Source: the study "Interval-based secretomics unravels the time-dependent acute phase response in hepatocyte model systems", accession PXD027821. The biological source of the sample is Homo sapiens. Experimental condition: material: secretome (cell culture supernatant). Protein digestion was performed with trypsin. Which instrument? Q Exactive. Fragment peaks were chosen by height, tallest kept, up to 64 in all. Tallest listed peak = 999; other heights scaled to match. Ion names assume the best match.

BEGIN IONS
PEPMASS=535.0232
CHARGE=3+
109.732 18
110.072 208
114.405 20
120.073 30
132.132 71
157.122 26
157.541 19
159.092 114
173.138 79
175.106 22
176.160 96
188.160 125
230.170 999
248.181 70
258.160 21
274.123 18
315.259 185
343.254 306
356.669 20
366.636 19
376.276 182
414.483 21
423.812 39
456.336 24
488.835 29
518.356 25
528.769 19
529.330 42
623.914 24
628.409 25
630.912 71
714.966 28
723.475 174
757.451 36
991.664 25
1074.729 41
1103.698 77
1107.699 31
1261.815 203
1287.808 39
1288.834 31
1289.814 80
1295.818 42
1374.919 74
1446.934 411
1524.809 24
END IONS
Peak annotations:
- 376.276: y_1+
- 423.812: y_3++
- 1074.729: y_5+
- 630.912: y_6++
- 343.254: b_1+
- 529.330: b_2+
- 628.409: b_3+
- 757.451: b_4+
- 315.259: a_1+
- 159.092: immonium W
- 230.170: intact tag
Peptide matches: {"[+229.1629]-IWVELK[+229.1629]K[+229.1629]": "good, 95%"}
Formula: C69[13C]12H134N13[15N]3O16 | Calculated monoisotopic mass: 1602.0477 Da | Matched intensity: 48% | Source protein: CCA tRNA nucleotidyltransferase 1, mitochondrial (TRNT1, Q96Q11) | Stretches of unproven order: L5-K6